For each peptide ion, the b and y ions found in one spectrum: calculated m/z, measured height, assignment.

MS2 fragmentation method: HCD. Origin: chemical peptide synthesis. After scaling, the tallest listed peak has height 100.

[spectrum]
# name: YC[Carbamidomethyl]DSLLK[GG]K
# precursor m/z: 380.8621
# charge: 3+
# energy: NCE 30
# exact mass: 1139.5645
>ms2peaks
147.113=40.0% [y1]
251.671=2.0% [y3 2+]
324.101=76.0% [b2]
389.251=100.0% [y2]
439.128=52.0% [b3]
502.335=66.0% [y3]
526.160=62.0% [b4]
615.419=10.0% [y4]
639.244=9.0% [b5]
702.451=13.0% [y5]
817.478=5.0% [y6]

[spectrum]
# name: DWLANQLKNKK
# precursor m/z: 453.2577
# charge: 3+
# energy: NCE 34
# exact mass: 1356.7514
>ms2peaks
147.113=47.0% [y1]
275.208=8.0% [y2]
302.114=56.0% [b2]
379.748=2.0% [y6 2+]
389.251=16.0% [y3]
415.198=2.0% [b3]
436.769=38.0% [y7 2+]
472.288=78.0% [y8 2+]
517.346=19.0% [y4]
528.830=100.0% [y9 2+]
630.430=19.0% [y5]
758.488=8.0% [y6]
872.531=13.0% [y7]
943.568=5.0% [y8]

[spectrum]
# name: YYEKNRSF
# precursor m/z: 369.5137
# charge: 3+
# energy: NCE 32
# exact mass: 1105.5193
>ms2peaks
166.086=21.0% [y1]
253.118=7.0% [y2]
326.182=11.0% [y5 2+]
390.704=9.0% [y6 2+]
409.219=16.0% [y3]
472.235=17.0% [y7 2+]
523.262=68.0% [y4]
651.357=100.0% [y5]
780.400=60.0% [y6]

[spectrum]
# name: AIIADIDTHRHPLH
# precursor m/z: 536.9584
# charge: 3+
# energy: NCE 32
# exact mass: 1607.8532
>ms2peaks
156.077=33.0% [y1]
185.128=31.0% [b2]
269.161=3.0% [y2]
298.213=4.0% [b3]
366.214=18.0% [y3]
449.244=9.0% [y7 2+]
506.757=5.0% [y8 2+]
563.299=18.0% [y9 2+]
620.813=25.0% [y10 2+]
656.331=65.0% [y11 2+]
659.374=5.0% [y5]
712.388=3.0% [b7]
712.873=100.0% [y12 2+]
769.415=3.0% [y13 2+]
796.432=3.0% [y6]
897.480=3.0% [y7]

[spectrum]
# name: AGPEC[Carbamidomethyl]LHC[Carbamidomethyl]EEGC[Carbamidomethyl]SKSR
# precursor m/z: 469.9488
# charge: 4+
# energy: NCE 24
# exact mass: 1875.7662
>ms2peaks
129.066=9.8% [b2]
347.669=3.9% [y6 2+]
417.173=3.9% [y10 3+]
454.868=5.9% [y11 3+]
477.278=2.0% [y4]
508.211=15.7% [y12 3+]
551.226=19.6% [y13 3+]
556.727=7.8% [y9 2+]
583.576=100.0% [y14 3+]
602.584=52.9% [y15 3+]
625.256=5.9% [y10 2+]
761.813=3.9% [y12 2+]
826.335=3.9% [y13 2+]

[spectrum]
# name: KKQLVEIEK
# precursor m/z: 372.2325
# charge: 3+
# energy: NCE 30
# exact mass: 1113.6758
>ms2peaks
129.102=85.9% [b2 2+]
147.113=57.7% [y1]
249.674=3.5% [b4 2+]
257.197=8.2% [b2]
276.155=64.7% [y2]
309.179=3.5% [y5 2+]
363.729=3.5% [b6 2+]
385.256=8.2% [b3]
389.239=42.4% [y3]
420.271=4.7% [b7 2+]
493.798=5.9% [y8 2+]
498.340=16.5% [b4]
518.282=100.0% [y4]
597.408=5.9% [b5]
617.350=28.2% [y5]
726.451=8.2% [b6]
730.435=5.9% [y6]

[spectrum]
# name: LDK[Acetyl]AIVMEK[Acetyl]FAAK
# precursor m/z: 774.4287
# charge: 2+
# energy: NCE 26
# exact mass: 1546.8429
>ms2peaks
147.113=4.0% [y1]
218.150=6.0% [y2]
229.118=2.0% [b2]
289.187=7.0% [y3]
399.224=45.0% [b3]
436.255=9.0% [y4]
470.261=52.0% [b4]
583.345=27.0% [b5]
606.361=9.0% [y5]
660.373=17.0% [y11 2+]
682.413=10.0% [b6]
717.887=2.0% [y12 2+]
735.404=20.0% [y6]
813.454=3.0% [b7]
866.444=55.0% [y7]
942.496=2.0% [b8]
965.512=100.0% [y8]
1078.597=61.0% [y9]
1112.602=2.0% [b9]
1149.634=41.0% [y10]
1259.670=1.0% [b10]
1319.739=3.0% [y11]
1330.708=2.0% [b11]
1434.766=2.0% [y12]

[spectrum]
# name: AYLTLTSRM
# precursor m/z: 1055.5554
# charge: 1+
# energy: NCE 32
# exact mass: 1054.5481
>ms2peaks
235.108=89.5% [b2]
306.159=21.1% [y2]
348.192=57.9% [b3]
393.191=31.6% [y3]
449.239=89.5% [b4]
562.324=26.3% [b5]
607.323=26.3% [y5]
906.504=100.0% [b8]

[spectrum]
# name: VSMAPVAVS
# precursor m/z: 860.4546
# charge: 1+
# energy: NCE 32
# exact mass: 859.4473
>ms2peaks
187.108=8.0% [b2]
205.118=4.0% [y2]
276.155=11.0% [y3]
318.148=26.0% [b3]
389.185=36.0% [b4]
472.277=100.0% [y5]
486.238=31.0% [b5]
543.314=10.0% [y6]
585.307=19.0% [b6]
656.344=31.0% [b7]
755.412=8.0% [b8]

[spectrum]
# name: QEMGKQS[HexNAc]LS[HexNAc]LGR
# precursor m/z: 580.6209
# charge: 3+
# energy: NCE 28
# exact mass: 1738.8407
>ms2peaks
175.119=16.0% [y1]
232.140=49.0% [y2]
258.108=100.0% [b2]
345.224=25.0% [y3]
389.149=34.0% [b3]
574.265=9.0% [b5]
635.336=50.0% [y4]

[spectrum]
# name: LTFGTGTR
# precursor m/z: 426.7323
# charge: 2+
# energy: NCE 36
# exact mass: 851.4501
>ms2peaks
175.119=25.0% [y1]
215.139=15.0% [b2]
276.167=3.0% [y2]
333.188=10.0% [y3]
434.236=18.0% [y4]
491.257=87.0% [y5]
638.326=100.0% [y6]
739.373=39.0% [y7]

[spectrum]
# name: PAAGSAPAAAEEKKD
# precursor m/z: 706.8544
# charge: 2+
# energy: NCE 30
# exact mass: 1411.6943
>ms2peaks
169.097=41.0% [b2]
240.134=43.0% [b3]
262.140=23.0% [y2]
297.156=22.0% [b4]
384.188=18.0% [b5]
390.235=12.0% [y3]
455.225=33.0% [b6]
479.746=8.0% [y9 2+]
622.810=25.0% [y13 2+]
623.315=20.0% [b8]
640.336=28.0% [b14 2+]
658.328=17.0% [y14 2+]
719.357=10.0% [y6]
790.394=10.0% [y7]
958.484=100.0% [y9]
1029.521=21.0% [y10]
1116.553=10.0% [y11]
1173.575=26.0% [y12]
1244.612=31.0% [y13]

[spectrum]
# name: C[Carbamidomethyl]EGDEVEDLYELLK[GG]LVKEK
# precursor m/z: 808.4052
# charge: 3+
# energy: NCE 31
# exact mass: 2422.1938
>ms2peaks
147.113=9.0% [y1]
276.155=10.0% [y2]
290.081=43.0% [b2]
347.102=12.0% [b3]
404.250=17.0% [y3]
462.129=11.0% [b4]
486.316=7.0% [y7 2+]
503.319=7.0% [y4]
591.172=7.0% [b5]
616.403=10.0% [y5]
688.911=4.0% [y10 2+]
690.240=5.0% [b6]
858.541=13.0% [y6]
867.488=31.0% [y13 2+]
917.022=31.0% [y14 2+]
934.309=7.0% [b8]
971.625=14.0% [y7]
981.543=24.0% [y15 2+]
1039.057=17.0% [y16 2+]
1067.568=100.0% [y17 2+]
1084.709=8.0% [y8]
1132.089=7.0% [y18 2+]
1213.751=8.0% [y9]
1376.815=10.0% [y10]

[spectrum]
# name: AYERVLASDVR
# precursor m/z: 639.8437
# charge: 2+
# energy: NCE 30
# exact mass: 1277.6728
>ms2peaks
175.119=7.0% [y1]
235.108=2.0% [b2]
274.187=100.0% [y2]
458.272=3.0% [y8 2+]
520.251=2.0% [b4]
547.283=3.0% [y5]
660.367=3.0% [y6]
759.436=3.0% [y7]
1005.500=74.0% [b9]
1104.568=2.0% [b10]